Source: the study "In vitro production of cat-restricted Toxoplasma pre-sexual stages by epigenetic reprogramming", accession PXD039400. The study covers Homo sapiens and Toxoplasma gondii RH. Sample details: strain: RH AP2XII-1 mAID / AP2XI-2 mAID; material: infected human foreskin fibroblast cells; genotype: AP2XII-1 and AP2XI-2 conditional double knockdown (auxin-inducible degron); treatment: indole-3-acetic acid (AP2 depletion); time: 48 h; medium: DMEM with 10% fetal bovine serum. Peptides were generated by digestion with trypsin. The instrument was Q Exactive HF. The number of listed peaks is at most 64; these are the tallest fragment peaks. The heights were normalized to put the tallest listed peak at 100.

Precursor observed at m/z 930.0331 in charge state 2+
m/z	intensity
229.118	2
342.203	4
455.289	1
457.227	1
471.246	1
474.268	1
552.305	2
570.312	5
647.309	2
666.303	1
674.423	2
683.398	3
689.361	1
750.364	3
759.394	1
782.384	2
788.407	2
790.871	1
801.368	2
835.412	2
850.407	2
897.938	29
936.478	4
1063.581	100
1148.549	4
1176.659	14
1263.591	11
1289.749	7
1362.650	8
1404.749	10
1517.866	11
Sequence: EVILDLIPYESIVVTR
Reliability: 90%
Modifications: none | Formula: C86H143N19O26 | Error: +3.5 ppm | Share of listed intensity explained: 63% | Cleavages seen: 7 of 15 | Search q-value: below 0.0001 | Source protein: Sulfhydryl oxidase 2 (QSOX2, Q6ZRP7) | Location: 225-240 | Observed mass: 1858.052 Da
Interpreted peaks: b(2) (229.118) | b(3) (342.203) | b(4) (455.289) | b(5)-18 (552.305) | b(5) (570.312) | y(6) (674.423) | b(6) (683.398) | y(9) (1063.581) | y(10) (1176.659) | y(11) (1289.749) | y(13) (1517.866)